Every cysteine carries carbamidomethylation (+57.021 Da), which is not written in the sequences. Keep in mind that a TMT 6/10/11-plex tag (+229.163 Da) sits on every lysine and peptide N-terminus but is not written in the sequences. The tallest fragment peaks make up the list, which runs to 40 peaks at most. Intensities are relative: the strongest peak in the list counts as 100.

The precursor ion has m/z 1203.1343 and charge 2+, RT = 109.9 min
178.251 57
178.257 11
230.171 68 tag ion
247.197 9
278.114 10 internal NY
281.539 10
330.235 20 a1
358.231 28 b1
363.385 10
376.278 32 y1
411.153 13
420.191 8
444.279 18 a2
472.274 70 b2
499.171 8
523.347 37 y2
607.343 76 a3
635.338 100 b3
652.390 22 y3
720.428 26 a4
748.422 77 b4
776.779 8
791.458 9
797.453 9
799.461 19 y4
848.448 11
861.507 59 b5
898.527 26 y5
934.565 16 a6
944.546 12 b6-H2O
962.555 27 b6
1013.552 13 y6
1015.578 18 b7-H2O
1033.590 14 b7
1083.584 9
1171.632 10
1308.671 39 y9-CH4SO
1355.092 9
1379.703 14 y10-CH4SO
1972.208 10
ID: QNYILTAPM[Oxidation]DDVFEFK (confidence 99%)
Molecular formula: C105[13C]8H171N21[15N]2O32S; Calculated monoisotopic mass: 2404.2390 Da; Share of listed intensity explained: 81%; Taxon: Desulfitobacterium hafniense; Measured neutral mass: 2404.254 Da

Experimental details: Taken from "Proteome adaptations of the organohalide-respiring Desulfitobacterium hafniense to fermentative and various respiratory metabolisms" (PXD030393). The sample comes from Desulfitobacterium hafniense DCB-2. Desulfitobacterium hafniense strain DCB-2 was grown in six conditions (pyruvate fermentation and five respiratory combinations of electron donors: pyruvate, lactate, H2; and acceptors: fumarate, the organohalide 3-chloro-4-hydroxyphenylacetate) to identify proteins linked to each energy metabolism. Triplicate cultures (18 samples) were split over two TMT10plex sets with a pooled bridge channel, each set fractionated into 12 OFF-Gel fractions. Experimental condition: strain: DCB-2; material: cells; extract: OFF-Gel peptide fraction; fraction: 01. Digestion was done with trypsin. Acquisition: HCD on Orbitrap Fusion Lumos.